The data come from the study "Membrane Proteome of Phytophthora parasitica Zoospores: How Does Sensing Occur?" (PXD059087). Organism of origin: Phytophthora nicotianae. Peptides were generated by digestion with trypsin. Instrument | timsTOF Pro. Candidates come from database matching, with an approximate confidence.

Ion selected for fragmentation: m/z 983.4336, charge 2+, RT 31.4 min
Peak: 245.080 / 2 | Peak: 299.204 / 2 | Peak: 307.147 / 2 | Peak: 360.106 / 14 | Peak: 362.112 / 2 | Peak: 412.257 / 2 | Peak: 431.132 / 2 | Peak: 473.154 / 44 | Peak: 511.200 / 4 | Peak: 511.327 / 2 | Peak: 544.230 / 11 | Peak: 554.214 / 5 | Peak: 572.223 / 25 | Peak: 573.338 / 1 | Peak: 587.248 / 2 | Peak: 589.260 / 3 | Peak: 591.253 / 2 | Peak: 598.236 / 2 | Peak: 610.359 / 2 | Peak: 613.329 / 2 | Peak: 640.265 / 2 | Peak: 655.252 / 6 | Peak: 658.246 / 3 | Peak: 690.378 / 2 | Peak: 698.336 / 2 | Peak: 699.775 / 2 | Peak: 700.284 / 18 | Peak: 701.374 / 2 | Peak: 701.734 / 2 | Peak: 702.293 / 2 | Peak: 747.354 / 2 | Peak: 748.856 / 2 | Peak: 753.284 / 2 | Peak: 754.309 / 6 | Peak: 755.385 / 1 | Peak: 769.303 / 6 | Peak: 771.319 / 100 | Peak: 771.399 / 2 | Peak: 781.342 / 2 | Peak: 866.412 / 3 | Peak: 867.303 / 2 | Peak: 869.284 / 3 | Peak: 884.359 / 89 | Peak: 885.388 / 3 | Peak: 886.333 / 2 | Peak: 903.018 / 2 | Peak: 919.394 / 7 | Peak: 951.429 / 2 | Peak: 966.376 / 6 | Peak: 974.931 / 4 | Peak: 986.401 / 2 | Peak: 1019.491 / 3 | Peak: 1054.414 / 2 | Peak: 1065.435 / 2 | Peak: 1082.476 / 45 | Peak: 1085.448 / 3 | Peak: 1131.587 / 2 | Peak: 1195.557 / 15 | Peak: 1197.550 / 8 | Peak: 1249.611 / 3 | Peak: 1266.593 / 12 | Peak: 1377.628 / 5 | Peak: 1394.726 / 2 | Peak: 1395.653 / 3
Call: (+42.01)-ADEDVQALVVDNGSGM(+15.99)C(+57.02)K (99%)
Chemical formula: C78H128N22O33S2
Mass error: +3.6 ppm
Backbone bonds with an ion: 10 of 17
From protein: Actin-1 (L914_14321, W2IIE4)
Organism: Phytophthora nicotianae
Matched peaks:
245.080,internal DE
307.147,y2
360.106,internal DED
412.257,internal VQAL
473.154,b4
511.200,y4
544.230,a5
554.214,b5-18
572.223,b5
589.260,y11-18^2
598.236,y5
655.252,y6
700.284,b6
747.354,y14^2
769.303,y7
771.319,b7
867.303,y8-17
919.394,y9-64
966.376,y9-17
974.931,parent-17^2
1065.435,y10-17
1082.476,y10
1195.557,y11
1197.550,b11
1266.593,y12
1377.628,y13-17